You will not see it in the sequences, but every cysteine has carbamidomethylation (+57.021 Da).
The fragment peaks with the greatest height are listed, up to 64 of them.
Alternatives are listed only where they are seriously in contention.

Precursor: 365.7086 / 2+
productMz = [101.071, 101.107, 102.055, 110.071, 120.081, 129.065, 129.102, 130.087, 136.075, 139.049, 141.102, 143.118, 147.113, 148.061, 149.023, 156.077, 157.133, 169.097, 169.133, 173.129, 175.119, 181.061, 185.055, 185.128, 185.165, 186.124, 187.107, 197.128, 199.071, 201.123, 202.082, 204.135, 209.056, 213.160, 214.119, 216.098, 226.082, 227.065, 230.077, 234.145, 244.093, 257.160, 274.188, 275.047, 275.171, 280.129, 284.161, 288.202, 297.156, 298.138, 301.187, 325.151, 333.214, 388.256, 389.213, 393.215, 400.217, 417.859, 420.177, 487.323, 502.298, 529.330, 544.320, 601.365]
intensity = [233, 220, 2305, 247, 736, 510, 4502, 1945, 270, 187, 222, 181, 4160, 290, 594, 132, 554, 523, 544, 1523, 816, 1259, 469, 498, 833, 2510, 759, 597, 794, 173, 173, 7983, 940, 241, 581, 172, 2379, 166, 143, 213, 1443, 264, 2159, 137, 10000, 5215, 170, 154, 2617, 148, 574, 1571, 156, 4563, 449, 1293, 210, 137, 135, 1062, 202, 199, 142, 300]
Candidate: ENVLAGK
Match confidence: 99%
Runners-up: nothing close
Error: +0.7 ppm
Cleavages seen: 6 of 6
Source protein: Ketol-acid reductoisomerase (NADP(+)) (ilvC, A0AAP3YD68)
Order not fixed by the main ion series: none
Peak annotations:
internal AG-CO	101.071
imm(K)	101.107
a1	102.055
internal AG	129.065
y1-H2O	129.102
y1-NH3	130.087
y1	147.113
internal LA-CO	157.133
internal LA	185.128
internal VL-CO	185.165
y2-H2O	186.124
y2-NH3	187.107
y2	204.135
internal VL	213.160
internal NV	214.119
a2	216.098
b2-H2O	226.082
b2-NH3	227.065
b2	244.093
y3-H2O	257.160
y3	275.171
y6++	301.187
b3-H2O	325.151
y4	388.256
y5	487.323
y6	601.365

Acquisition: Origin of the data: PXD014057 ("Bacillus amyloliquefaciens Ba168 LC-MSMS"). The material is from Bacillus amyloliquefaciens. Sample details: strain: Ba168 (CGMCC 6462); material: culture supernatant proteins; medium: inorganic nitrogen medium (glucose, ammonium sulfate); time: 72 h; extract: ammonium sulfate precipitate, tryptic digest. Proteins were cut into peptides with trypsin. Mass spectrometer: Q Exactive.